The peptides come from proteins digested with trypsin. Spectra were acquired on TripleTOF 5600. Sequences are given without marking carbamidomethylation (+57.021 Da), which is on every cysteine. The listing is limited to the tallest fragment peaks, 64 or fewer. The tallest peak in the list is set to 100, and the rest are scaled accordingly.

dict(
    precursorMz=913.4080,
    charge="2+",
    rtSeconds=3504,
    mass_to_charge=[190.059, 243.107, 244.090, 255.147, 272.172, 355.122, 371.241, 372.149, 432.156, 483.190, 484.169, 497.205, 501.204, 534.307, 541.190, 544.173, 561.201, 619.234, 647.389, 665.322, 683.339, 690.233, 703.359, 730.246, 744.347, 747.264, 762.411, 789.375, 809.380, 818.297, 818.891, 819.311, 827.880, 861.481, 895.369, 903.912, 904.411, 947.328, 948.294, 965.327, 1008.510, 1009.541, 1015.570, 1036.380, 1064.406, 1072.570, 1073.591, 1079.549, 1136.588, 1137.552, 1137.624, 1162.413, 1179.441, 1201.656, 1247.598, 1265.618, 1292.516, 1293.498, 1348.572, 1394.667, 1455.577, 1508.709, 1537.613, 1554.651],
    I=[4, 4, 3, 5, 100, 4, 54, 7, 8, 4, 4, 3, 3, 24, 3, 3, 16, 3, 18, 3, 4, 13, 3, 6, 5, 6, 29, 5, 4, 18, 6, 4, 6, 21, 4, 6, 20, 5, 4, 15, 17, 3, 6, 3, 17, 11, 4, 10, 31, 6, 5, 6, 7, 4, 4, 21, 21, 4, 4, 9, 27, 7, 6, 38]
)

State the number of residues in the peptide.
The peptide is 15 residues long.

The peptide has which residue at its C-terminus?
R, that is, arginine.

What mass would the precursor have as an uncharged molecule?
Neutral mass = 2 × (m/z − 1.00728) = 1824.801 Da.

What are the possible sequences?
1. [+42.0106]-M[+15.9949]QNEEGAM[+15.9949]VDLYVPR (99%)

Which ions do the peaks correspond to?
272.17 y2+, 371.24 y3+, 1554.65 b13+, 1136.59 y10+, 762.41 y6+, 1455.58 b12+, 534.31 y4+, 861.48 y7+, 1292.52 b11+, 1265.62 y11+, 904.41 precursor-H2O++, 818.30 b7+, 647.39 y5+, 1064.41 b9+, 1008.51 y8+, 561.20 b4+, 965.33 b8+, 690.23 b5+, 1079.55 y9+, 1394.67 y12+, 432.16 b3+, 1508.71 y13+, 1179.44 b10+, 747.26 b6+, 1162.41 b10-NH3+, 1537.61 b13-NH3+, 730.25 b6-NH3+, 818.89 y14++, 255.15 y2-NH3+, 947.33 b8-H2O+, 243.11 internal-QN, 1247.60 y11-H2O+, 948.29 b8-NH3+, 544.17 b4-NH3+

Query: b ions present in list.
b3, b4, b5, b6, b7, b8, b9, b10, b11, b12 and b13.

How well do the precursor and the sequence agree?
Error in ppm: -0.4 (calculated m/z 913.4084).

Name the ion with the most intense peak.
Peak at m/z 272.172, assigned y2+: the last 2 residues (PR), charge 1+.

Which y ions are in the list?
y2, y3, y4, y5, y6, y7, y8, y9, y10, y11, y12, y13 and y14.